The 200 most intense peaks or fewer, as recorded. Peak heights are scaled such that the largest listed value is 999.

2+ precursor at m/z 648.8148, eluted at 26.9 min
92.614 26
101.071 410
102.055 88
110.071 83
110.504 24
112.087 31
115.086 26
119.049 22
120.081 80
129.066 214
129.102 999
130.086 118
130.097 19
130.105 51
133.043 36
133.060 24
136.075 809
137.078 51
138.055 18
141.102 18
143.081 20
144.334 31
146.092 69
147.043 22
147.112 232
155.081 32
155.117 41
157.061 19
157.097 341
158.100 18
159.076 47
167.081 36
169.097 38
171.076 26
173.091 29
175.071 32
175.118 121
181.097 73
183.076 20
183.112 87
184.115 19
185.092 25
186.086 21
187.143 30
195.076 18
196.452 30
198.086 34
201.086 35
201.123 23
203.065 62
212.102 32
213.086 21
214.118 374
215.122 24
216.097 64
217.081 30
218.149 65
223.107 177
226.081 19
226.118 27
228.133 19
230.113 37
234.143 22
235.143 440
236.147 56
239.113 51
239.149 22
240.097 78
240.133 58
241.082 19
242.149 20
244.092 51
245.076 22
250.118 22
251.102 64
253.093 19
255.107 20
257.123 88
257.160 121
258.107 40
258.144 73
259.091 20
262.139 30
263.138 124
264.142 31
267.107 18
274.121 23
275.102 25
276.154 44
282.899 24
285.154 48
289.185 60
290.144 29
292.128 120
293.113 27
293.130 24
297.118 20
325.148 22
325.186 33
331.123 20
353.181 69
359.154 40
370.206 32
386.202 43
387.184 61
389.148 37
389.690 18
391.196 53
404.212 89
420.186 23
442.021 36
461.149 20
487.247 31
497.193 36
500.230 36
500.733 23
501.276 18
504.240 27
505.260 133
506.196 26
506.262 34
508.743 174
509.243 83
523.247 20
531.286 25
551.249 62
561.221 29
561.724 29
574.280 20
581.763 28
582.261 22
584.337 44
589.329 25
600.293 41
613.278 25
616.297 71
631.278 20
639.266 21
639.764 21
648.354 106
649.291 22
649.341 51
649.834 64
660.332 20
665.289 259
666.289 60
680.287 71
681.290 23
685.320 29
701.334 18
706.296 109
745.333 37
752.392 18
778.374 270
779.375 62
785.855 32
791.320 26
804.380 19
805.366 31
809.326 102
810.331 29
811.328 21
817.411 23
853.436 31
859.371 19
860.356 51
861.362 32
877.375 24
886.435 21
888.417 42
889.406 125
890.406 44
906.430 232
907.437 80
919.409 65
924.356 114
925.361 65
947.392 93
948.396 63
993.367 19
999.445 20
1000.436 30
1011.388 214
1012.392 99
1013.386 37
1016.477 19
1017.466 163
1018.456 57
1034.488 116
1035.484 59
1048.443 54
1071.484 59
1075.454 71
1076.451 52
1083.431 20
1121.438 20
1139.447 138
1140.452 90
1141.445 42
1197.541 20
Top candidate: VYQQLC[+57.0215]TQEK
Chance of being right: 99%
Precursor mass error: -2.3 ppm
Share of listed intensity explained: 44%
Bond coverage: 9 of 9
Species: Sparus aurata
Precursor neutral mass: 1295.615 Da
Assigned peaks: [(147.112, "y1"), (276.154, "y2"), (404.212, "y3"), (505.260, "y4"), (665.289, "y5"), (778.374, "y6"), (389.690, "y6²⁺"), (906.430, "y7"), (1034.488, "y8"), (1197.541, "y9"), (263.138, "b2"), (391.196, "b3"), (129.102, "y1-H2O"), (130.086, "y1-NH3"), (258.144, "y2-H2O"), (386.202, "y3-H2O"), (387.184, "y3-NH3"), (487.247, "y4-H2O"), (888.417, "y7-H2O"), (889.406, "y7-NH3"), (1016.477, "y8-H2O"), (1017.466, "y8-NH3"), (508.743, "y8-H2O²⁺"), (235.143, "a2"), (359.154, "int(TQE)"), (370.206, "int(QQL)"), (420.186, "int(YQQ)"), (101.071, "Imm-Q"), (102.055, "Imm-E"), (133.043, "Imm-C(cam)"), (136.075, "Imm-Y"), (130.105, "y1-H2O isotope"), (137.078, "Imm-Y isotope"), (236.147, "a2 isotope"), (264.142, "b2 isotope"), (506.262, "y4 isotope"), (509.243, "y8-H2O²⁺ isotope"), (666.289, "y5 isotope"), (779.375, "y6 isotope"), (890.406, "y7-NH3 isotope"), (907.437, "y7 isotope"), (1035.484, "y8 isotope")]

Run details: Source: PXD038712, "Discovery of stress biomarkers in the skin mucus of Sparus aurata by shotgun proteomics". The biological source of the sample is Sparus aurata. Experimental condition: material: skin mucus; treatment: hypoxia. Digest: trypsin. Acquired on Q Exactive.